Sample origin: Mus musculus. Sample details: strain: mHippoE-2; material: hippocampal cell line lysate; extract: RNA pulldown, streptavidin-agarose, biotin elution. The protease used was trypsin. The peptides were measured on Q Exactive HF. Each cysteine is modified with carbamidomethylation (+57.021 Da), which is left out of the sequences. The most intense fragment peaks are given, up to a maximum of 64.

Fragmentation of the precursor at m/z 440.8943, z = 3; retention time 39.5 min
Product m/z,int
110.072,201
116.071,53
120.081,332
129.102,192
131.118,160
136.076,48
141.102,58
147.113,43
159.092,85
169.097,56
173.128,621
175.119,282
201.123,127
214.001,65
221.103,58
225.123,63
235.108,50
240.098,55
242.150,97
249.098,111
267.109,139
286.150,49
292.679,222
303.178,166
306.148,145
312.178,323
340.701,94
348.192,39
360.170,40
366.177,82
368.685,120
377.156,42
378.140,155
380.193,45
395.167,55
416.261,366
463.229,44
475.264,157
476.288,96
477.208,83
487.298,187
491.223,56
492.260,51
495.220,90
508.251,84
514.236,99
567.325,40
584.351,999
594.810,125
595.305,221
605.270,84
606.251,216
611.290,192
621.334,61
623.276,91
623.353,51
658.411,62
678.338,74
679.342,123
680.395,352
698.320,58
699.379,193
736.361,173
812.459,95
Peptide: KYALFSPSDHR
Reliability: 0.99
Modified residues: none
Elemental formula: C60H89N17O17
Calculated mass: 1319.6622 Da
Precursor mass error: -0.9 ppm
From protein: DIS3-like exonuclease 2 (Dis3l2, Q8CI75)
Location: 262-272
Organism: Mus musculus
Neutral mass: 1319.661 Da
Order taken from the database: K1-L4, S8-D9
What each peak is:
110.072: Imm-H
120.081: Imm-F
136.076: Imm-Y
175.119: y1
303.178: b5-H2O++
306.148: y5++
312.178: y2
348.192: int YAL
476.288: b4
514.236: y4
611.290: y5
623.353: b5
698.320: y6
Probable co-eluting peptide: LQEHLDPALQR, 3+, precursor 440.57. Ions: b2 242.150, y3 416.261, y4 487.298, b4 508.251, y5 584.351, b5 621.334, y6 699.379, b6 736.361, y7 812.459